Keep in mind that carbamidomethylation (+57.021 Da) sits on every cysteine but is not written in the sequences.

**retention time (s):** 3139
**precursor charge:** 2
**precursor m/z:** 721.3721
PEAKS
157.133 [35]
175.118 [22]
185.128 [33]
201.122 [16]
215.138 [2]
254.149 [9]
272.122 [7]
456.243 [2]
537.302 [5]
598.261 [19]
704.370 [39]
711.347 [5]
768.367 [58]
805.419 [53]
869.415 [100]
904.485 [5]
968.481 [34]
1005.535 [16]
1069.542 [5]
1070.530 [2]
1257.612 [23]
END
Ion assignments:
y7 869.415
y6 768.367
y7-CH4SO 805.419
y6-CH4SO 704.370
a2 157.133
y8 968.481
b2 185.128
y11 1257.612
y1 175.118
y4 598.261
LS internal 201.122
y9-CH4SO 1005.535
b3-H2O 254.149
y8-CH4SO 904.485
y5 711.347
b5-H2O 456.243
Putative peptide: ALSTTVTGIEM(+15.99)FR [99%]
Monoisotopic mass: 1440.7283 Da
Precursor error: +1.0 ppm
Matched intensity: 95%
Backbone bonds with an ion: 7 of 12
Measured neutral mass: 1440.730 Da
Order not fixed by the main ion series: A1-L2, S3-T5, E10-F12

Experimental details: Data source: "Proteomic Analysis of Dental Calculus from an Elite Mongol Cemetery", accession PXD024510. Recorded for this sample: organism: Homo sapiens; material: dental calculus (archaeological); extract: SP3 protein extraction, trypsin digest. For digestion, trypsin was used. Mass spectrometer: Q Exactive.